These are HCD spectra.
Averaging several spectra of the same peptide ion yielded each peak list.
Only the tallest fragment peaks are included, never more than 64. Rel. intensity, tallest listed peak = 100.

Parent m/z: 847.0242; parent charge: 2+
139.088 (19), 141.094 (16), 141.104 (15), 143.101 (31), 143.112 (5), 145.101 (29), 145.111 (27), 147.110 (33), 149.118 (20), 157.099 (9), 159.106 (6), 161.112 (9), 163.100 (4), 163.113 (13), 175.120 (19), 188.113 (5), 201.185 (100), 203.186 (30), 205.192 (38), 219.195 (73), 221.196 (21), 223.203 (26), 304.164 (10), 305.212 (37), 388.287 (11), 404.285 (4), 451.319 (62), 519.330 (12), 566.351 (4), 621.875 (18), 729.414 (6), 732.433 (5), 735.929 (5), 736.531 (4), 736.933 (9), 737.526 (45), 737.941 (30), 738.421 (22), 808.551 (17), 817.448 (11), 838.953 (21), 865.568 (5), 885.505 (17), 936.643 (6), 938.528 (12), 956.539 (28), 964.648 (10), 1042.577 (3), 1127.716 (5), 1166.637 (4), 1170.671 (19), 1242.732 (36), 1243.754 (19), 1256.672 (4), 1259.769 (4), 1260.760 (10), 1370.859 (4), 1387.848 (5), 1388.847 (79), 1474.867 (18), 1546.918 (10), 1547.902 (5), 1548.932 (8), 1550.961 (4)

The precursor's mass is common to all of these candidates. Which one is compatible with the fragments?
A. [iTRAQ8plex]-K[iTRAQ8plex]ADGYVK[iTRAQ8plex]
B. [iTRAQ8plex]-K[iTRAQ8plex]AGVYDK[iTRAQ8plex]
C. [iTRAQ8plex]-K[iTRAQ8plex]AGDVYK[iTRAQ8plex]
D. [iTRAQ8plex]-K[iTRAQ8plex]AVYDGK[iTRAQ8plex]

Candidate B.

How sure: very high
Fragment annotation:
  305.212 whole tag
  451.319 y1
  566.351 y2
  621.875 b6^2
  729.414 y3
  737.526 b1
  808.551 b2
  865.568 b3
  885.505 y5
  936.643 a4
  938.528 y6-18
  956.539 y6
  964.648 b4
  1127.716 b5
  1242.732 b6
  1243.754 b6 M+1